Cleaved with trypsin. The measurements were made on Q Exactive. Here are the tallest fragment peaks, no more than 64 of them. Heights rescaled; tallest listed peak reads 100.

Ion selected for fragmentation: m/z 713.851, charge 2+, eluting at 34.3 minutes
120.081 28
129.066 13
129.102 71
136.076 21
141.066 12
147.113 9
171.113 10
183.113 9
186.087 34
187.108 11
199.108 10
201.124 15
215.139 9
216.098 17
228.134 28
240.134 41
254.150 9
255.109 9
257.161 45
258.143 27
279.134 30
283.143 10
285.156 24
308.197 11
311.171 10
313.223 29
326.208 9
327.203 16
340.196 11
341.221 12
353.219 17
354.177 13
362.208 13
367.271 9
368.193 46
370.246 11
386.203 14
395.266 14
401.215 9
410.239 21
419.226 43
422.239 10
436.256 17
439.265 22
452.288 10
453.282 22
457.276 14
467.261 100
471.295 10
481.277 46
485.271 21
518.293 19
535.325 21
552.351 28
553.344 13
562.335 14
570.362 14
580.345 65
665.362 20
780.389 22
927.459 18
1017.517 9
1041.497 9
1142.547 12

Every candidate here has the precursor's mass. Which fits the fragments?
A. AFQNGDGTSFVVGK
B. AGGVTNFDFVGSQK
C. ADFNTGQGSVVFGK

Candidate B. For the b and y ions, the match counts are 1 for A, 13 for B and 1 for C.

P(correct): 0.99
Labelled peaks:
120.081,imm. F
129.066,b2
129.102,y1-H2O
147.113,y1
186.087,b3
257.161,y2-H2O
258.143,y2-NH3
285.156,b4
362.208,y3
368.193,b5-H2O
386.203,b5
401.215,y4-H2O
419.226,y4
518.293,y5
665.362,y6
780.389,y7
927.459,y8
1041.497,y9
1142.547,y10